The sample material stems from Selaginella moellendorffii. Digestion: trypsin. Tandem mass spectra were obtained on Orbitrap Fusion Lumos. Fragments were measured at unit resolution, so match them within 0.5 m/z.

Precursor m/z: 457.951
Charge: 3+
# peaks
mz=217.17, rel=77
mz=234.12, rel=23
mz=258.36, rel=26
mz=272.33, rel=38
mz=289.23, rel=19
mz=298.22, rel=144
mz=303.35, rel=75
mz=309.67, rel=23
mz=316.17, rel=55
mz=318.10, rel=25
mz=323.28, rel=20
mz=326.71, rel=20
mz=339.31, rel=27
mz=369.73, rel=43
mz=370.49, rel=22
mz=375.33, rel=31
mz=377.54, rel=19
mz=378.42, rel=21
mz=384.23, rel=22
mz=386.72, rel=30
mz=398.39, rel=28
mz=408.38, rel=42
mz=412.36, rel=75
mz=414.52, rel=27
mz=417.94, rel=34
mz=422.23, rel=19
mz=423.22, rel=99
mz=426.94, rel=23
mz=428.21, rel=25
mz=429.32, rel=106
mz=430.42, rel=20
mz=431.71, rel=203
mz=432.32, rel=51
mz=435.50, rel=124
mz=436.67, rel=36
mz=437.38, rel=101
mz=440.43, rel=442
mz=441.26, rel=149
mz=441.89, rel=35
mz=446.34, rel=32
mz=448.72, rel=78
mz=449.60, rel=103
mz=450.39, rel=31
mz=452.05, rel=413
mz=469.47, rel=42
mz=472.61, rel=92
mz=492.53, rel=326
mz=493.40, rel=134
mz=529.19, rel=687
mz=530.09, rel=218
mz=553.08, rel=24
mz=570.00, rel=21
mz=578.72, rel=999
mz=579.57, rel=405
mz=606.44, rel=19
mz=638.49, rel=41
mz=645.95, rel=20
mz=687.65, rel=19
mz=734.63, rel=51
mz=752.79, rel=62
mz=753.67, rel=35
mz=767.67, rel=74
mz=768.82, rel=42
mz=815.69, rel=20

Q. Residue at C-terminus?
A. Arginine (R).

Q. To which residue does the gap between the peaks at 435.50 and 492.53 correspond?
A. The residue mass of glycine (G) is 57.02, which matches the gap of 57.03.

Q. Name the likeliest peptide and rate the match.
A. DTVLKPLLGFLR (almost certain)

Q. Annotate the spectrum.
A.
- 578.72: y10++
- 529.19: y9++
- 452.05: p-H2O+++
- 492.53: y4
- 298.22: b3-H2O
- 493.40: y4 iso1
- 435.50: y3
- 429.32: b4
- 472.61: y8++
- 217.17: b2
- 767.67: b7
- 316.17: b3
- 408.38: y7++
- 469.47: b9++
- 768.82: b7 iso1
- 436.67: y3 iso1
- 430.42: b4 iso1
- 815.69: y7

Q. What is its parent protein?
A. glucan endo-1,3-beta-D-glucosidase (SELMODRAFT_437767, D8QTH6), residues 185 to 196; it is shared, with other genes numbering 1.